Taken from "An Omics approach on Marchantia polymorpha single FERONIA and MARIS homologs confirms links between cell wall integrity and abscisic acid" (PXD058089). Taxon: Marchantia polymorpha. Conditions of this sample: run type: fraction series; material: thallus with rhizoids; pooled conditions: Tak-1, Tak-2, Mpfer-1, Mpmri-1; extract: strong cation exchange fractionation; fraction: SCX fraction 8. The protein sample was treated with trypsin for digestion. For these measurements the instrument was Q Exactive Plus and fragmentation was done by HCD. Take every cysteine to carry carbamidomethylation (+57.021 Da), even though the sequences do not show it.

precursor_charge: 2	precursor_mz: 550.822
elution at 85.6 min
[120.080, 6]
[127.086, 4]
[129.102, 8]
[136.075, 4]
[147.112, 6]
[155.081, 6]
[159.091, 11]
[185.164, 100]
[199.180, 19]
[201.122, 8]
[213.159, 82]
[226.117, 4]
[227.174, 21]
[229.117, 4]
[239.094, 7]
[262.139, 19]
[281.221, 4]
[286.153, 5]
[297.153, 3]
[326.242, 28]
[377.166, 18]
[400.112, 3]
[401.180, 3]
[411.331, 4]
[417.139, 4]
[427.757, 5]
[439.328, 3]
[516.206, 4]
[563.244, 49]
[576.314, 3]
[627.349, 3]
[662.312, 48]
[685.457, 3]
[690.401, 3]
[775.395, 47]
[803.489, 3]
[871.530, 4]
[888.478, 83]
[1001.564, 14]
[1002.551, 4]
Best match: VLLLVWDDK
Conf.: 0.99
Modified residues: none
Chemical formula: C53H85N11O14
Theoretical neutral mass: 1099.6277 Da
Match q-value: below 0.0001
Measured neutral mass: 1099.629 Da
Stretches of unproven order: none
Peak annotations: 129.10 (y1-H2O+), 147.11 (y1+), 159.09 (immonium W), 185.16 (a2+), 199.18 (int(LL-CO)), 213.16 (b2+), 227.17 (int(LL)), 262.14 (y2+), 286.15 (int(VW)), 326.24 (b3+), 377.17 (y3+), 401.18 (int(VWD)), 411.33 (a4+), 417.14 (int(WDD)), 439.33 (b4+), 516.21 (int(VWDD)), 563.24 (y4+), 662.31 (y5+), 775.40 (y6+), 888.48 (y7+), 1001.56 (y8+)